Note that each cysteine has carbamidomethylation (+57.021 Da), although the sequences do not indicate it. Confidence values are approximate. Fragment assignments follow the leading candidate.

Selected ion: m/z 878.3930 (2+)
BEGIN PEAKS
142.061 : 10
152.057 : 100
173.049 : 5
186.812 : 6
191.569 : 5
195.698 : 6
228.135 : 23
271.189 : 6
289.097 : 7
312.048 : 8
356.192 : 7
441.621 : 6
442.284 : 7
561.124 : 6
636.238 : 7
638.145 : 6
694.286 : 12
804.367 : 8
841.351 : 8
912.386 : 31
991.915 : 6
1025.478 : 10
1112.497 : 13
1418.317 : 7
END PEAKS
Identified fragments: 228.135: b2; 356.192: b3; 694.286: y6; 841.351: y7; 912.386: y8; 1025.478: y9; 1112.497: y10
Assignment: VQQCQSIAFNCDGTK (99%)
Mods: only the fixed ones
Molecular formula: C71H114N22O26S2
Theoretical neutral mass: 1754.7716 Da
Precursor error: -0.1 ppm
Share of listed intensity explained: 34%
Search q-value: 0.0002
Protein's organism: Caenorhabditis elegans
Neutral mass: 1754.771 Da
Residues whose order the peaks leave open: V1-Q2, C4-Q5, N10-K15

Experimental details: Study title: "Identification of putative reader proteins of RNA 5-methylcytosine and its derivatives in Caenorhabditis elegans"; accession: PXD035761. The specimen is from Caenorhabditis elegans. RNA pulldown study to find proteins that read 5-methylcytosine (m5C) and its oxidised derivatives (hm5C, hm5Cm, f5C) in C. elegans. Biotinylated RNA baits carrying modified cytosines in single-strand, double-strand and loop contexts were incubated with whole-worm lysates from gravid adults, with beads-only and unmodified-C baits as controls, in biological triplicate. The sample: material: whole worm lysate, RNA bait pulldown; time: gravid adult; medium: NGM plates with E. coli HB101. Proteins were digested with trypsin. Note that the instrument was Q Exactive. Fragment m/z values are singly charged equivalents where a charge could be assigned, and as recorded otherwise.